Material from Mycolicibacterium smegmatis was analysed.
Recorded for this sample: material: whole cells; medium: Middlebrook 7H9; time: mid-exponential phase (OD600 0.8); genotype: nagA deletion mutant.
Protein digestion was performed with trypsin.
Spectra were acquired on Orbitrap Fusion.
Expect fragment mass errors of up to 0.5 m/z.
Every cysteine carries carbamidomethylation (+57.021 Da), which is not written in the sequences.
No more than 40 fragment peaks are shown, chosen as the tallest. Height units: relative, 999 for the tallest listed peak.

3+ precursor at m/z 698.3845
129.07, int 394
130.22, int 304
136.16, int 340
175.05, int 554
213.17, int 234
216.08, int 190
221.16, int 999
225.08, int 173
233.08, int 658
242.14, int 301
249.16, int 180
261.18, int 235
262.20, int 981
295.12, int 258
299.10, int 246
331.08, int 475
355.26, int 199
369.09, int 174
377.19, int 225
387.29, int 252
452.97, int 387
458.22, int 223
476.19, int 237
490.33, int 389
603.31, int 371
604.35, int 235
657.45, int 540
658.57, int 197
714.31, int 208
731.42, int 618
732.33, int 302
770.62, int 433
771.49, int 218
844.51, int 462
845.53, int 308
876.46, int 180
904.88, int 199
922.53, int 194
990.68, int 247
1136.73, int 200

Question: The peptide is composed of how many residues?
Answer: It has 20 residues.

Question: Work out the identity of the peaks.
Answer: 175.05 -> y1 +R, 262.20 -> y2 +S, 377.19 -> y3 +D, 490.33 -> y4 +I, 603.31 -> y5 +L, 731.42 -> y6 +Q, 844.51 -> y7 +L, 990.68 -> y19++, 261.18 -> b2 +IF, 476.19 -> b9++, 1136.73 -> b12 +GAG, 714.31 -> y6-NH3, 387.29 -> b4-H2O, 233.08 -> a2, 136.16 -> immonium Y, 732.33 -> y6 isotope, 845.53 -> y7 isotope

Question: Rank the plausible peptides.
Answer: IFGSKPGTYGAGLLQLIDSR
Match confidence: 0.99
Lower-ranked matches: -

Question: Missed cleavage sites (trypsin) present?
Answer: Missed cleavages: none.

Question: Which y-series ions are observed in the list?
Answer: y1, y2, y3, y4, y5, y6, y7 and y19.

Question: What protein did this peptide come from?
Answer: Cobaltochelatase, CobN subunit (cobN, A0QZ17), residues 976 to 995.